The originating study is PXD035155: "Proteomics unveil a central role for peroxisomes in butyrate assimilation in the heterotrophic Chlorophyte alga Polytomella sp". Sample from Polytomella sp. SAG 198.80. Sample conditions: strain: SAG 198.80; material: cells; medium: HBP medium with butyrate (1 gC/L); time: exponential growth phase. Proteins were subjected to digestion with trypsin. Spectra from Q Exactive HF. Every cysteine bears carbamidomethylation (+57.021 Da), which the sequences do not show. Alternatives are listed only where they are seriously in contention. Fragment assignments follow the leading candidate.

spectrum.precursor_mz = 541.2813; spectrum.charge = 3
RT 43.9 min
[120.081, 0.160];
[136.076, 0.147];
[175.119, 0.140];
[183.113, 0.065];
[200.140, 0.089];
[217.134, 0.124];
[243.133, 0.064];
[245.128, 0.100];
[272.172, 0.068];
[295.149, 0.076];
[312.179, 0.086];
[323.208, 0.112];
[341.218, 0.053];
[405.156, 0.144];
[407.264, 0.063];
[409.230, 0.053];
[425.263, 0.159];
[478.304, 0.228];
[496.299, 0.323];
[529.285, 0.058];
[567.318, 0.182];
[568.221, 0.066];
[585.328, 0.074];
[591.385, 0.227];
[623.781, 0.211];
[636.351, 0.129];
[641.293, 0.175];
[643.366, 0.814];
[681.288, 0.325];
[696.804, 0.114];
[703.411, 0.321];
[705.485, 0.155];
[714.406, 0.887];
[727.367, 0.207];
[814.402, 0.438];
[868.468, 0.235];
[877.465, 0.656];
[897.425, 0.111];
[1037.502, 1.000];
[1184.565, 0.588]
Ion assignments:
| m/z | ion |
|---|---|
| 1037.502 | y_8 |
| 714.406 | y_6 |
| 643.366 | y_5 |
| 877.465 | y_7 |
| 1184.565 | y_9 |
| 496.299 | y_4 |
| 727.367 | b_6-H2O |
| 120.081 | imm(F) |
| 425.263 | y_3 |
| 136.076 | imm(Y) |
| 405.156 | internal-PFC |
| 175.119 | y_1 |
| 217.134 | internal-PF-CO |
| 323.208 | b_3-H2O |
| 245.128 | internal-PF |
| 200.140 | a_2 |
| 312.179 | y_2 |
| 295.149 | y_2-NH3 |
| 568.221 | internal-PFCY |
| 341.218 | b_3 |
Candidates:
- QVLPFCYAFAIHR (99%)
Formula: C77H112N20O17S | Error: -0.9 ppm | Share of listed intensity explained: 64% | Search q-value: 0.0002 | Protein match: HotDog ACOT-type domain-containing protein (PPAR00522_LOCUS14654, A0A7S0V8N1) | Observed mass: 1620.822 Da